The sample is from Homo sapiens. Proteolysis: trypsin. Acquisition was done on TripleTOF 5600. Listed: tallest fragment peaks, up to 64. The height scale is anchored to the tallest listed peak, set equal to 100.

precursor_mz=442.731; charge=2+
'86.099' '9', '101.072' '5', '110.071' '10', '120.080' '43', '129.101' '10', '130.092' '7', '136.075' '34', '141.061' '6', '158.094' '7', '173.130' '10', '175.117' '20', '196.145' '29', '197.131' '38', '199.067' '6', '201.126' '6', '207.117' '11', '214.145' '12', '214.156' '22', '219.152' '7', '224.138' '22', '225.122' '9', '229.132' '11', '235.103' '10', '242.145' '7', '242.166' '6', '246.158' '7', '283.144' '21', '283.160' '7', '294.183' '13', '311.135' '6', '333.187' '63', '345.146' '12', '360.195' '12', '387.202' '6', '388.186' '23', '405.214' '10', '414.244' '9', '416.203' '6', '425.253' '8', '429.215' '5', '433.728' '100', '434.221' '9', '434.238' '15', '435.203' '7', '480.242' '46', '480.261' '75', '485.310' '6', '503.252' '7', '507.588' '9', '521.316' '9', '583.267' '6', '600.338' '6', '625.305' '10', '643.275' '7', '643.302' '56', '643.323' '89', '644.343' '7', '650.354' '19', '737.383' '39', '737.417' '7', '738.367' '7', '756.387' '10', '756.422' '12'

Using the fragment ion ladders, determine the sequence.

Precursor m/z 442.731 at 2+ works out to 883.447 Da neutral mass.

y-ion series, C-terminus onward, starting at 19.018 (water plus a proton):
y1 175.117: +156.099 = R
y2 246.158: +71.041 = A
y3 333.187: +87.029 = S
y4 480.261: +147.074 = F
y5 643.323: +163.062 = Y
Subtracting the last y ion from MH+: 241.13 = tentatively L/I + Q, order unknown

b ions: N-terminus first, starting mass one proton (1.007):
b2 242.145: +241.138 = tentatively L/I + Q, order unknown
b3 405.214: +163.069 = Y

From these steps alone: <241.138>YFSAR.

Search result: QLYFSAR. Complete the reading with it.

The gap of 241.138 is QL, calculated 241.143.
Calculated mass 883.455 Da; observed 883.447 Da.

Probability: 99%
Marked peaks:
L/I immonium: 86.099
a1: 101.072
F immonium: 120.080
Y immonium: 136.075
y1-NH3: 158.094
y1: 175.117
a2: 214.156
b2-H2O: 224.138
b2-NH3: 225.122
y2-NH3: 229.132
b2: 242.145
y2: 246.158
y3: 333.187
b3-H2O: 387.202
b3-NH3: 388.186
b3: 405.214
precursor-H2O++: 433.728
precursor-NH3++: 434.221
y4: 480.261
y5-H2O: 625.305
y5: 643.323